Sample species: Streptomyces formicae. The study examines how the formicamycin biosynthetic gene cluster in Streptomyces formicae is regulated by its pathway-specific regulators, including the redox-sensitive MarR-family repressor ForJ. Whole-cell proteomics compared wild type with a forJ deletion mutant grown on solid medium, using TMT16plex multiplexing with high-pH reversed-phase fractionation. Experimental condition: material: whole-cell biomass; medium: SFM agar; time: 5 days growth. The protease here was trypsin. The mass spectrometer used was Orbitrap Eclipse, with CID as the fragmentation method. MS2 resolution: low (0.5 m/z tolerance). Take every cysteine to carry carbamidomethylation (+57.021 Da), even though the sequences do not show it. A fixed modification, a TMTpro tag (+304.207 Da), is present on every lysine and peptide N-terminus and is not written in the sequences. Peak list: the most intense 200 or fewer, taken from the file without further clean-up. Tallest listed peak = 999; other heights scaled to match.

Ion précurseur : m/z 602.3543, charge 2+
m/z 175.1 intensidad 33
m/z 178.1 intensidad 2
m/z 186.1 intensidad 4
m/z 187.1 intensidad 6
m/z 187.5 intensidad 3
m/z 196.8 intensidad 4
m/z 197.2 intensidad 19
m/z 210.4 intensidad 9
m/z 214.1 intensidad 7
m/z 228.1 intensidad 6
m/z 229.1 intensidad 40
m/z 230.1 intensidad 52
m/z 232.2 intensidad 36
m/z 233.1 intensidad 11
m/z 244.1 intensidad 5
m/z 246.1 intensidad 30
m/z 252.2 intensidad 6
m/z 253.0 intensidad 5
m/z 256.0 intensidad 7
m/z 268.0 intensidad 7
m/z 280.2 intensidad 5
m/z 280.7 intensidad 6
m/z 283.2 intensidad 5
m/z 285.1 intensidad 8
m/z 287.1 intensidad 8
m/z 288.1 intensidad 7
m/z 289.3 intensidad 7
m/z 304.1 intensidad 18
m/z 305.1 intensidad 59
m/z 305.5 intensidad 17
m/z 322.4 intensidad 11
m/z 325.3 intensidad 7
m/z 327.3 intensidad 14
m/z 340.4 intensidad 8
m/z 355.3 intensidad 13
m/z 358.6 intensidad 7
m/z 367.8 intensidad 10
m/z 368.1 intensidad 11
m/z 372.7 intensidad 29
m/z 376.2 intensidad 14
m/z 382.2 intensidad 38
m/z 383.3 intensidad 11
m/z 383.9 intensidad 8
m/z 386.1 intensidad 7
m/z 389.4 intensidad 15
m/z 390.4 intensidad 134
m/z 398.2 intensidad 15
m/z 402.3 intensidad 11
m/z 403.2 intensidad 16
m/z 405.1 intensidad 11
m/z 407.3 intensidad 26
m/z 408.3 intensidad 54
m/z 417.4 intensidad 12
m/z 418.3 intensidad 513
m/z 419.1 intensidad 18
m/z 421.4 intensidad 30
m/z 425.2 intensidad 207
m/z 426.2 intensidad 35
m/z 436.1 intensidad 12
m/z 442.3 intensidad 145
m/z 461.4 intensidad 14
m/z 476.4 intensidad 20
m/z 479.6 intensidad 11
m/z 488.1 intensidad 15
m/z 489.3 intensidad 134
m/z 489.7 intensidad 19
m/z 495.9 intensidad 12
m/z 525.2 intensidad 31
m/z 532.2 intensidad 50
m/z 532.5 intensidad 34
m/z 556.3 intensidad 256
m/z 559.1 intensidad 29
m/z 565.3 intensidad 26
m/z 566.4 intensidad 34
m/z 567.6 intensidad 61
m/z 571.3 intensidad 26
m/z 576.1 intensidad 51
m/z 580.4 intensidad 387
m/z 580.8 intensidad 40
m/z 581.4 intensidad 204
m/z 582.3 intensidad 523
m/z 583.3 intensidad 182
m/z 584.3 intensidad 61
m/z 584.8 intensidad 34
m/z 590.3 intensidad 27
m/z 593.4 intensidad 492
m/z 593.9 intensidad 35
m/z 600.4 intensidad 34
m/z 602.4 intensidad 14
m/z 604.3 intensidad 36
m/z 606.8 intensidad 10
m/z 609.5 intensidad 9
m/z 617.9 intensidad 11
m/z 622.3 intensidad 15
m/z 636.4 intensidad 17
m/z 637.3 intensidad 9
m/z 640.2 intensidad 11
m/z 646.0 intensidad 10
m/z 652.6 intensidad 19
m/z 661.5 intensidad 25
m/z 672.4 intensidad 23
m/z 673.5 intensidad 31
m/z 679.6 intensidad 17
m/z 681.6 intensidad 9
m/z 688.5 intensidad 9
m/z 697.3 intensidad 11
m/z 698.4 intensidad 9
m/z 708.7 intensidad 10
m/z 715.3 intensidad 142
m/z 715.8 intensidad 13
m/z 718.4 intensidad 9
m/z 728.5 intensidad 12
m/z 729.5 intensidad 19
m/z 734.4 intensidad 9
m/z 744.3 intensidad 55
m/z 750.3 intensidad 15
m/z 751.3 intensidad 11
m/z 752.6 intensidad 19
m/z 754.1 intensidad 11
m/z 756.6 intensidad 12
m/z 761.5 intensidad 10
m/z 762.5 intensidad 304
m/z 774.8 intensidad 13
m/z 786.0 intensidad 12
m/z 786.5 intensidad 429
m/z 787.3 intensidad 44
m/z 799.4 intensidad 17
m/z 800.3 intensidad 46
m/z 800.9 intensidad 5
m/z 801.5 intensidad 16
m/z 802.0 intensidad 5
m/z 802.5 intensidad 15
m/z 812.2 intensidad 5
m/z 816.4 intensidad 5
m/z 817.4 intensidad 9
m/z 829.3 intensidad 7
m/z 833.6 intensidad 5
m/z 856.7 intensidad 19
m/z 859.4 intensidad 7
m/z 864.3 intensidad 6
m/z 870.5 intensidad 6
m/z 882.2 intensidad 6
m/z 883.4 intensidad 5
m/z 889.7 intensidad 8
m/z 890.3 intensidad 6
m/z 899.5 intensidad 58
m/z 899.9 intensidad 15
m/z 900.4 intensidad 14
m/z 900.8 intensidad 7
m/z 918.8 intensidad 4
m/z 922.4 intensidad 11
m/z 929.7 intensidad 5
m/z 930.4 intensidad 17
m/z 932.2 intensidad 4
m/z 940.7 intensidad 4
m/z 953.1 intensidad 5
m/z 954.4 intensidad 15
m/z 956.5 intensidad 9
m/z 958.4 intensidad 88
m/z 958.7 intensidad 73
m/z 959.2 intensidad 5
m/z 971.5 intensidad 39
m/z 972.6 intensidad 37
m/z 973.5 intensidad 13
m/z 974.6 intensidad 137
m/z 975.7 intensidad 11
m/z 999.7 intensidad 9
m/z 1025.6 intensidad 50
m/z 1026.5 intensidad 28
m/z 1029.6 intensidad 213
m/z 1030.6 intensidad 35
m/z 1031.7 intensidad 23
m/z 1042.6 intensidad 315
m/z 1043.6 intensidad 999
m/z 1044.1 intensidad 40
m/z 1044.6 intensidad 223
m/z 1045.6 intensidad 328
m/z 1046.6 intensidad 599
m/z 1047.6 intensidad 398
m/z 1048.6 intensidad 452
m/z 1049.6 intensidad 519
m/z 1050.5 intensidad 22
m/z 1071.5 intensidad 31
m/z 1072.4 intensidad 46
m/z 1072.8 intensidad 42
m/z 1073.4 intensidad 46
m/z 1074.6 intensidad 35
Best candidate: LADGTPVAR, very high
Mods: only the fixed ones
Formula: C46[13C]7H91N13[15N]2O16
Monoisotopic mass: 1202.6944 Da
Precursor error: -0.3 ppm
Matched intensity: 27%
Bond coverage: 6 of 8
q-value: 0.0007
Organism: Streptomyces formicae
Order taken from the database: D3-G4, P6-V7
Explained peaks:
y1	175.1
y2-NH3	229.1
y2	246.1
a1	390.4
b1	418.3
y4-NH3	425.2
y4-NH3 isotope	426.2
y4	442.3
b2	489.3
y5-H2O	525.2
p-H2O²⁺	593.4
b4	661.5
y7	715.3
b5-H2O	744.3
b5	762.5
y8	786.5
y8 isotope	787.3
b7	958.4
b8	1029.6
b8 isotope	1030.6